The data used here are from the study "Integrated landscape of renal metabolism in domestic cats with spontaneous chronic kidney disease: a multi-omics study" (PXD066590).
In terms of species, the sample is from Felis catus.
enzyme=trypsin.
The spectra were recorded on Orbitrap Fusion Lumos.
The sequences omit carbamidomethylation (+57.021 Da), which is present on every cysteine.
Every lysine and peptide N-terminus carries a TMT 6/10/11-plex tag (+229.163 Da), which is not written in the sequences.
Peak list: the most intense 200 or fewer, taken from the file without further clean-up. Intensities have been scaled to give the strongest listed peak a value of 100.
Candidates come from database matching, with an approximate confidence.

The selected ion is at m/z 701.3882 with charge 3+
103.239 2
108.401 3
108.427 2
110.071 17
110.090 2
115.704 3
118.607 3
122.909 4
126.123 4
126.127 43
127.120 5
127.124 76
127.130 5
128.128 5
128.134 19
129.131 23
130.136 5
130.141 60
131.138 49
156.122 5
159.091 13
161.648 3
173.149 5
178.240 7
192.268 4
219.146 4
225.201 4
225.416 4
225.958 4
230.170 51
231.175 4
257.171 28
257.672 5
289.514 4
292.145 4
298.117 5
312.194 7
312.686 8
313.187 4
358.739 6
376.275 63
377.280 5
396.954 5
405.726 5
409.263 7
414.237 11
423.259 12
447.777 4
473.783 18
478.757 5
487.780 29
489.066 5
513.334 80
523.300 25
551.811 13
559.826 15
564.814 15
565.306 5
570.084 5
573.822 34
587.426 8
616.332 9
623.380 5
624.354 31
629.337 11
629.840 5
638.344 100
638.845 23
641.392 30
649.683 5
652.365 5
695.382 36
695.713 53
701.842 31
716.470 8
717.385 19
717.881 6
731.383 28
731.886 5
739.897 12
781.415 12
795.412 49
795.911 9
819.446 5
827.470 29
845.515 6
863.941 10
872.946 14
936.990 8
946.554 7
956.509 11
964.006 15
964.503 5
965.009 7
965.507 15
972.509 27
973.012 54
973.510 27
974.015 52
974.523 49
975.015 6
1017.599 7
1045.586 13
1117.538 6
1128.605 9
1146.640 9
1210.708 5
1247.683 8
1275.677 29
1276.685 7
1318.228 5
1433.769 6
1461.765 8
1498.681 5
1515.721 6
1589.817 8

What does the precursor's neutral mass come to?
From (m/z − 1.00728) × 3 we get 2101.143 Da.

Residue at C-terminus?
Lysine (K).

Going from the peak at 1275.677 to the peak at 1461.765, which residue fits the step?
The spacing comes out at 186.088. That corresponds to tryptophan (W), residue mass 186.079.

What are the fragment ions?
376.275 → y1
513.334 → y2
257.171 → y2++
641.392 → y3
827.470 → y4
414.237 → y4++
956.509 → y5
478.757 → y5++
1128.605 → y7
1515.721 → y10
587.426 → b1
716.470 → b2
358.739 → b2++
845.515 → b3
423.259 → b3++
487.780 → b4++
1045.586 → b5
523.300 → b5++
1146.640 → b6
573.822 → b6++
1275.677 → b7
638.344 → b7++
1461.765 → b8
731.383 → b8++
1589.817 → b9
795.412 → b9++
863.941 → b10++
623.380 → y3-H2O
312.686 → y3-NH3++
405.726 → y4-NH3++
564.814 → b6-H2O++
565.306 → b6-NH3++
629.337 → b7-H2O++
1017.599 → a5
1247.683 → a7
1433.769 → a8
695.382 → precursor-H2O+++
695.713 → precursor-NH3+++
110.071 → Imm-H
159.091 → Imm-W
230.170 → whole tag
126.123 → reporter ion
126.127 → reporter ion
127.120 → reporter ion
127.124 → reporter ion
127.130 → reporter ion
128.128 → reporter ion
128.134 → reporter ion
129.131 → reporter ion
130.136 → reporter ion
130.141 → reporter ion
131.138 → reporter ion
231.175 → whole tag M+1
257.672 → y2++ M+1
313.187 → y3-NH3++ M+1
377.280 → y1 M+1
629.840 → b7-H2O++ M+1
638.845 → b7++ M+1
731.886 → b8++ M+1
795.911 → b9++ M+1
1276.685 → b7 M+1

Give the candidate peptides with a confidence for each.
KEEEATEWQHK, 0.99

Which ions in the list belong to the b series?
b1, b2, b3, b4, b5, b6, b7, b8, b9 and b10.

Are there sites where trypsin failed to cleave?
1 (after K1).